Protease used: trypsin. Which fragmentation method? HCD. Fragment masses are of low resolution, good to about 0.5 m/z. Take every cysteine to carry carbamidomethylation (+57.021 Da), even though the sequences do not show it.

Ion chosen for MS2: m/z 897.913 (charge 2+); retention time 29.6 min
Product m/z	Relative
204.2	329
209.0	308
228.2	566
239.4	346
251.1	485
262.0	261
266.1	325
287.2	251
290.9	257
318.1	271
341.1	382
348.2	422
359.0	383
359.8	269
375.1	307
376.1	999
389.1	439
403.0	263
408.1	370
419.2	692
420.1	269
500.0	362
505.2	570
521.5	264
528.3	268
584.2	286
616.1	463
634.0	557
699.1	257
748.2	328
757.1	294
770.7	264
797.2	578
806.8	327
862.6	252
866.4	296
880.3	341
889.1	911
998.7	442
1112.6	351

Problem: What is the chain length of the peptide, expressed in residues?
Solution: Residues: 15.

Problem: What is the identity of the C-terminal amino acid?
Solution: Lysine, K.

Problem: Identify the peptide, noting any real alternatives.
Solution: APLHTYSIDYEENDK (very high, 99%)

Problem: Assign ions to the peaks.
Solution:
262.0 → y2
376.1 → y3
419.2 → b4
420.1 → b4 isotope
500.0 → b9^2+
505.2 → y4
797.2 → y6
862.6 → y14^2+
889.1 → parent-H2O^2+
998.7 → b9
1112.6 → y9

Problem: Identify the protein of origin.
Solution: Asparagine synthetase [glutamine-hydrolyzing] 3 (asnO, O05272), residues 287 to 301.

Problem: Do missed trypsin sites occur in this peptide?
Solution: None were missed.